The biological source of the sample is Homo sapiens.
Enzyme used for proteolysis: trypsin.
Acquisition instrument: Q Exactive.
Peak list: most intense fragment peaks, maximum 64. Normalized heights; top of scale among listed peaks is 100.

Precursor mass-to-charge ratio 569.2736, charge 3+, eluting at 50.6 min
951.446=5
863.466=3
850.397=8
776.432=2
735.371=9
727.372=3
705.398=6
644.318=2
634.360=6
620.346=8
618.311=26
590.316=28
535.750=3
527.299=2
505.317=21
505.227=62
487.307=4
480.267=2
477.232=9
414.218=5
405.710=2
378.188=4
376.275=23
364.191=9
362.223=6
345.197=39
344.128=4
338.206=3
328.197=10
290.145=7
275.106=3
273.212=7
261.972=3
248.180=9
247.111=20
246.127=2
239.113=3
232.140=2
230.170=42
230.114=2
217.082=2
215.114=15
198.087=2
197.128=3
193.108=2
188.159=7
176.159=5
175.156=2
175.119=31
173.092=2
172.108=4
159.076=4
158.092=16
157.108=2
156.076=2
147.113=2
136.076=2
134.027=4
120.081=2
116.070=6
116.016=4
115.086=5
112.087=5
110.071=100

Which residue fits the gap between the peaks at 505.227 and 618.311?
Observed difference: 113.084. Matching residue: leucine or isoleucine (L/I). Residue mass: 113.084.

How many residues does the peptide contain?
10 amino acid residues.

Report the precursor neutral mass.
The neutral mass is 1704.799 Da, from (m/z − 1.00728) × 3.

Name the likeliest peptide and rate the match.
(tmt)-N(deam)C(cam)IHTDDDEK(tmt) - 99%

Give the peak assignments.
immonium H: 110.071
b2: 505.227
cleaved tag: 230.170
b1: 345.197
a3: 590.316
b3: 618.311
y1: 376.275
y2: 505.317
y4: 735.371
a2: 477.232
y3: 620.346
y5: 850.397
y6: 951.446
y2-H2O: 487.307
b4^2+: 378.188
int HT: 239.113
y7-H2O^2+: 535.750
int TD: 217.082

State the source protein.
Sulfide:quinone oxidoreductase, mitochondrial (SQOR, Q9Y6N5), residues 126 to 135.